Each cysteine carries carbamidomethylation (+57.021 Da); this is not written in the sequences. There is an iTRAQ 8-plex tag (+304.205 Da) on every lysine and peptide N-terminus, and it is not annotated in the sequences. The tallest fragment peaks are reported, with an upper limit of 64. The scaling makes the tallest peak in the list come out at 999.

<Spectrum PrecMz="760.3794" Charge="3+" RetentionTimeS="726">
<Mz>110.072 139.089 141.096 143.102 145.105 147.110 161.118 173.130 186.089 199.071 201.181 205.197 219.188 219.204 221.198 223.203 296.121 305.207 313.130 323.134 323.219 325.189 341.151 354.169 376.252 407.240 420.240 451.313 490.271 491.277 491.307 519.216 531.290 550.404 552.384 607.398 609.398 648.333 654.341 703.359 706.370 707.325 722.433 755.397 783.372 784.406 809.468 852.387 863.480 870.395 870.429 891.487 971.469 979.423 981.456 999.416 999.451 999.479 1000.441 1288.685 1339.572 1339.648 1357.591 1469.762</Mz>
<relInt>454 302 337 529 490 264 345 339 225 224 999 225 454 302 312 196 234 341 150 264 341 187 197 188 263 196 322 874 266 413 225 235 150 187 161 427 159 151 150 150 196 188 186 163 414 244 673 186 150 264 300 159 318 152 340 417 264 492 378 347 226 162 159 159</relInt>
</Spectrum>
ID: GEYESEPSSSLSDGVK
Reliability: almost certain, 99%
Calculated mass: 2278.1426 Da
Cleavages seen: 10 of 15
Neutral mass: 2278.116 Da
Order not fixed by the main ion series: G1-E2, P7-S10, G14-V15
Peak annotations:
mz,ion
451.313,y1
491.277,b2
607.398,y3
654.341,b3
722.433,y4
783.372,b4
809.468,y5
852.387,b5-H2O
870.429,b5
981.456,b6-H2O
999.451,b6
1339.572,b10-H2O
1357.591,b10

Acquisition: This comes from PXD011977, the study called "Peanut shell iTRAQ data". Derived from Arachis hypogaea. Digestion enzyme: trypsin. Acquired on TripleTOF 5600.